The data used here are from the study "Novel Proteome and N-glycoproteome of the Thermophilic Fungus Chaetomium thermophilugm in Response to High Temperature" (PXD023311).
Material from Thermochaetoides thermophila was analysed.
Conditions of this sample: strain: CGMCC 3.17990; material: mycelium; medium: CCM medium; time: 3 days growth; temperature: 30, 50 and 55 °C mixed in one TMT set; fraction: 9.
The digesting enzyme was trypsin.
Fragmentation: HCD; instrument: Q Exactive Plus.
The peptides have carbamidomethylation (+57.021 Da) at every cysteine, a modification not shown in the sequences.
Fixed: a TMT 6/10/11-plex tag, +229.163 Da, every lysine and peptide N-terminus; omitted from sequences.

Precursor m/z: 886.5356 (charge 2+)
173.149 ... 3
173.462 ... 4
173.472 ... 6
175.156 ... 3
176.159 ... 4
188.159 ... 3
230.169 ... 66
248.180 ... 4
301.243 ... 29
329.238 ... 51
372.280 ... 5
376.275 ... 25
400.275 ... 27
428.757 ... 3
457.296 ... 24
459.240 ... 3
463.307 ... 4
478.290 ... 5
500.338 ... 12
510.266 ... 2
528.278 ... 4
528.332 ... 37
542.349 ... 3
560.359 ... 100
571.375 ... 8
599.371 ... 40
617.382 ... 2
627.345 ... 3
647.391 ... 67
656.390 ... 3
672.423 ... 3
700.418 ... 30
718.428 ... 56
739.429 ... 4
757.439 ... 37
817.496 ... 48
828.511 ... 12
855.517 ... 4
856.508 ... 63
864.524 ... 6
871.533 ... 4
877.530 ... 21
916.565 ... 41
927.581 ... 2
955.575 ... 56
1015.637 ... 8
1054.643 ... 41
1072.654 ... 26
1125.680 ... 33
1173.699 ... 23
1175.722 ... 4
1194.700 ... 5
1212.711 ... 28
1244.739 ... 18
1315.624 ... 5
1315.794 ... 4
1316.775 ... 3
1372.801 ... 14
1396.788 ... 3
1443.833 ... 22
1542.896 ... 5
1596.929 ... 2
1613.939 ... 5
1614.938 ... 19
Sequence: VAGAATGVVVASPSK
Match confidence: firm
Competing matches: none
Monoisotopic mass: 1771.0609 Da; Error: -2.4 ppm; Share of listed intensity explained: 91%; Protein: Glucoamylase (CTHT_0002240, G0RZA2)
Fragment assignments: 376.275 (y1), 463.307 (y2), 560.359 (y3), 647.391 (y4), 718.428 (y5), 817.496 (y6), 916.565 (y7), 1015.637 (y8), 1072.654 (y9), 1173.699 (y10), 1244.739 (y11), 1372.801 (y13), 1443.833 (y14), 329.238 (b1), 400.275 (b2), 457.296 (b3), 528.332 (b4), 599.371 (b5), 700.418 (b6), 757.439 (b7), 856.508 (b8), 955.575 (b9), 1054.643 (b10), 1125.680 (b11), 1212.711 (b12), 1396.788 (b14), 542.349 (y3-H2O), 739.429 (b7-H2O), 1194.700 (b12-H2O), 301.243 (a1), 372.280 (a2), 500.338 (a4), 571.375 (a5), 672.423 (a6), 828.511 (a8), 927.581 (a9), 877.530 (p-H2O²⁺), 230.169 (intact tag)